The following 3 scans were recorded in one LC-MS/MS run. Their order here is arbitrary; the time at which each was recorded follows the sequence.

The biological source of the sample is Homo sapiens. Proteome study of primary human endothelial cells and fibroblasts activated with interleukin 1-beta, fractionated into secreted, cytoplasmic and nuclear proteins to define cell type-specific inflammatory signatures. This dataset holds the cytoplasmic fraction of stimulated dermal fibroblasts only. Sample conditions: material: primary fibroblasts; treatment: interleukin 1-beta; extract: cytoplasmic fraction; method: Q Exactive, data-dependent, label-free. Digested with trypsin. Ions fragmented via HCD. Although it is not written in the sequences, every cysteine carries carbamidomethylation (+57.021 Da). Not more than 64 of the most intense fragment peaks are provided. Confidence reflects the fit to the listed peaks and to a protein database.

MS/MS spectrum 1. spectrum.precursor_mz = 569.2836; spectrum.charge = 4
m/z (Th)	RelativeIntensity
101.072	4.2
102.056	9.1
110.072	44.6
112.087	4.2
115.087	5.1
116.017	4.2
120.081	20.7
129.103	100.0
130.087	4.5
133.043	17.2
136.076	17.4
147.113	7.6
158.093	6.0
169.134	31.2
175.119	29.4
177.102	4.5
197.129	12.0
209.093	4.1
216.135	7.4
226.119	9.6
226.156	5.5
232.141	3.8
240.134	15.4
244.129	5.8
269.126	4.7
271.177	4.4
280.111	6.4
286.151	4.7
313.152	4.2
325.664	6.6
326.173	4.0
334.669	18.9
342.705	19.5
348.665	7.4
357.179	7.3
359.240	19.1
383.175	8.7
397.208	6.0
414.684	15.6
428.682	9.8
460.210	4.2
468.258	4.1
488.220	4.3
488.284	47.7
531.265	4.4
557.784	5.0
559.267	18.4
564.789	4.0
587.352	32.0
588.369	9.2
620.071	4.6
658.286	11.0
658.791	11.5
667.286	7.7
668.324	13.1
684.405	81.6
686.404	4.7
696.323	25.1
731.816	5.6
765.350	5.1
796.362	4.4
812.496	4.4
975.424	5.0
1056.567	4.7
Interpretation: ERICHCFSKDEKPVEAIR
Reliability: very high
Fragment ions: [(102.056, "a(1)"), (110.072, "immonium H"), (112.087, "immonium R-17"), (120.081, "immonium F"), (133.043, "immonium C(cam)"), (158.093, "y(1)-17"), (169.134, "internal PV-28"), (175.119, "y(1)"), (197.129, "internal PV"), (216.135, "internal SK"), (226.156, "internal KP"), (244.129, "internal KD"), (269.126, "b(2)-17"), (271.177, "y(2)-17"), (286.151, "b(2)"), (326.173, "internal PVE"), (342.705, "y(6)^2+"), (348.665, "b(5)^2+"), (359.240, "y(3)"), (397.208, "internal PVEA"), (428.682, "b(6)^2+"), (488.284, "y(4)"), (559.267, "b(4)"), (587.352, "y(5)"), (658.286, "b(10)-18^2+"), (658.791, "b(10)-18^2+ iso1"), (684.405, "y(6)"), (696.323, "b(5)"), (731.816, "b(11)^2+"), (812.496, "y(7)"), (1056.567, "y(9)")]
Retention time: 10.4 min

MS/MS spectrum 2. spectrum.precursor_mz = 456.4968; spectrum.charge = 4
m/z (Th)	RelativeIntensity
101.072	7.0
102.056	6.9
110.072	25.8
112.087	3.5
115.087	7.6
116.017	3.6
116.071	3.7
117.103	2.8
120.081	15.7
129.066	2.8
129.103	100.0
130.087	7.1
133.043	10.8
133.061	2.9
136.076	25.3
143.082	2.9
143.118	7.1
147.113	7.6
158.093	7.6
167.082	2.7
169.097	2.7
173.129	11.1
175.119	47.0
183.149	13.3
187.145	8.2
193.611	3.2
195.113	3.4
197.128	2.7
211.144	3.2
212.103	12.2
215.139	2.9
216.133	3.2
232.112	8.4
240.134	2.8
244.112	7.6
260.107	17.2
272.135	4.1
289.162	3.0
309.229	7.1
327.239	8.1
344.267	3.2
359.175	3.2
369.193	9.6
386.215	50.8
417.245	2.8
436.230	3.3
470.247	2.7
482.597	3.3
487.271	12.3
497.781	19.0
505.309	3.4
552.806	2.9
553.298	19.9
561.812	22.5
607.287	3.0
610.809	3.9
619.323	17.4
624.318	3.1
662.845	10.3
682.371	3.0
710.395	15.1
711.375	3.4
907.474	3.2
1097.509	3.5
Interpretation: KVVCVDQQRPNIPNR
Reliability: very high
Fragment ions: [(101.072, "immonium Q"), (112.087, "immonium R-17"), (133.043, "immonium C(cam)"), (158.093, "y(1)-17"), (175.119, "y(1)"), (193.611, "y(3)^2+"), (211.144, "b(2)-17"), (212.103, "internal PN"), (232.112, "internal VC-28"), (260.107, "internal VC"), (272.135, "y(2)-17"), (289.162, "y(2)"), (309.229, "b(3)-18"), (327.239, "b(3)"), (359.175, "internal VVC"), (386.215, "y(3)"), (470.247, "b(4)-17"), (487.271, "b(4)"), (497.781, "y(8)^2+"), (553.298, "y(9)-17^2+"), (561.812, "y(9)^2+"), (610.809, "y(10)-17^2+"), (619.323, "y(10)^2+"), (662.845, "b(11)^2+"), (710.395, "y(6)")]
Retention time: 11.0 min

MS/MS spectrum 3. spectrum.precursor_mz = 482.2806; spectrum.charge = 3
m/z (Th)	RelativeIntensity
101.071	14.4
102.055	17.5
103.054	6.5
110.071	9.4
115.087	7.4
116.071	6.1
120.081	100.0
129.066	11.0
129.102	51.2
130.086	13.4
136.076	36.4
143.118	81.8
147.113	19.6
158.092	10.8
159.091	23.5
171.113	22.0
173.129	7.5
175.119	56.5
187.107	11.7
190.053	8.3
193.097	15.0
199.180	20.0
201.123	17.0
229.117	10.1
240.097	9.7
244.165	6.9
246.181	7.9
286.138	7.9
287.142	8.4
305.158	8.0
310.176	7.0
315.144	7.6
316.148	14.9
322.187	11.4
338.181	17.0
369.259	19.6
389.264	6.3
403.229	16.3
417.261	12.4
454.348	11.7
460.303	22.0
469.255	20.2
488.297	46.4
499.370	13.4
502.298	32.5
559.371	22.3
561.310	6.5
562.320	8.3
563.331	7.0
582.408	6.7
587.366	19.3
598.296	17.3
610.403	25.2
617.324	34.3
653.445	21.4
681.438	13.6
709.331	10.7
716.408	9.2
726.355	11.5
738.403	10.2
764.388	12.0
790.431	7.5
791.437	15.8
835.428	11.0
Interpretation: RVLLQAFDVVER
Reliability: very high
Fragment ions: [(101.071, "immonium Q"), (102.055, "immonium E"), (120.081, "b(2)-17^2+"), (158.092, "y(1)-17"), (175.119, "y(1)"), (369.259, "b(3)"), (403.229, "y(3)"), (502.298, "y(4)"), (582.408, "a(5)"), (610.403, "b(5)"), (617.324, "y(5)"), (653.445, "a(6)"), (681.438, "b(6)"), (764.388, "y(6)"), (835.428, "y(7)")]
Retention time: 115.4 min